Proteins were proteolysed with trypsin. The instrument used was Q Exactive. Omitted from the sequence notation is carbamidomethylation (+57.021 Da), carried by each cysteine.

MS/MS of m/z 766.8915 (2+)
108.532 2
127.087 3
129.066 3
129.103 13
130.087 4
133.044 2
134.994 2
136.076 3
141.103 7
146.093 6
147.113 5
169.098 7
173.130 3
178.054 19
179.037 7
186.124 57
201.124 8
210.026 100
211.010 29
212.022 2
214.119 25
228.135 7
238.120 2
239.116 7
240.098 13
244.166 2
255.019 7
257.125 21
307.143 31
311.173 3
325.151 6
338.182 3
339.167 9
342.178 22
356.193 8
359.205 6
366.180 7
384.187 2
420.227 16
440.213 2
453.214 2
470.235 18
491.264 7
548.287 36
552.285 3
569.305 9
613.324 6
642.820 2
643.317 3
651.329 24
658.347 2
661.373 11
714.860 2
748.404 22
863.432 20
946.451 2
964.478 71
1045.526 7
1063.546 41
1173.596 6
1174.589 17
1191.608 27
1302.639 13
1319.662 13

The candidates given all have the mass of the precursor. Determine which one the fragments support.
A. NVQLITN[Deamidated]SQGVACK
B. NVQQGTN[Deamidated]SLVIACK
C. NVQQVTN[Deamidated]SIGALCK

Answer: C

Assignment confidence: secure
Explained peaks: 129.066 [int. GA] | 129.103 [y1-H2O] | 130.087 [y1-NH3] | 133.044 [imm C(cam)] | 147.113 [y1] | 173.130 [int. VT-CO] | 186.124 [a2] | 201.124 [int. VT] | 214.119 [b2] | 228.135 [int. VQ] | 257.125 [int. QQ] | 307.143 [y2] | 325.151 [b3-NH3] | 342.178 [b3] | 356.193 [int. VQQ] | 420.227 [y3] | 453.214 [b4-NH3] | 470.235 [b4] | 491.264 [y4] | 548.287 [y5] | 569.305 [b5] | 651.329 [y12-H2O²⁺] | 661.373 [y6] | 748.404 [y7] | 863.432 [y8] | 964.478 [y9] | 1045.526 [y10-H2O] | 1063.546 [y10] | 1173.596 [y11-H2O] | 1174.589 [y11-NH3] | 1191.608 [y11] | 1302.639 [y12-NH3] | 1319.662 [y12]